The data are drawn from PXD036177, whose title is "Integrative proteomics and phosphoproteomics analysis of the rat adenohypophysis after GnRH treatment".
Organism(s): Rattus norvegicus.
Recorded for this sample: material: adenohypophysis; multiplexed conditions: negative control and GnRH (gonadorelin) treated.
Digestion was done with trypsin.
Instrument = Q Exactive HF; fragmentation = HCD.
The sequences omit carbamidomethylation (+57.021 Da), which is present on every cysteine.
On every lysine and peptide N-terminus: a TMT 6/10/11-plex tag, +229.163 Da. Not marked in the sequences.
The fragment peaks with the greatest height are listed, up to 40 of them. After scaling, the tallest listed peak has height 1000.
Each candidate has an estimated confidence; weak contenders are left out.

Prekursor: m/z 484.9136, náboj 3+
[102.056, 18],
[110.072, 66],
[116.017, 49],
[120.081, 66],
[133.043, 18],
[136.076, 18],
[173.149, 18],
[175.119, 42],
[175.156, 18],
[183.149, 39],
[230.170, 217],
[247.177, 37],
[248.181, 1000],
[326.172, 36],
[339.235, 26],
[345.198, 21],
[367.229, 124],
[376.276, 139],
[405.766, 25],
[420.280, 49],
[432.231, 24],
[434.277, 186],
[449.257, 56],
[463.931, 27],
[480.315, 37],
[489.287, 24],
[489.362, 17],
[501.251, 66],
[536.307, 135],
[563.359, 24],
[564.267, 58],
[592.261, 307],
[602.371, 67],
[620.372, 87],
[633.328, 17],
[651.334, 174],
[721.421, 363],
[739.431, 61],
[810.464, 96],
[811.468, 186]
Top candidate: DSCPLDCK, 99%
Modified residues: only the fixed ones
Calculated monoisotopic mass: 1451.7154 Da
Assigned peaks: 133.043 Imm-C(cam), 230.170 whole tag, 326.172 y3(2+), 345.198 b1, 376.276 y1, 432.231 b2, 536.307 y2, 564.267 a3, 592.261 b3, 633.328 y3-H2O, 651.334 y3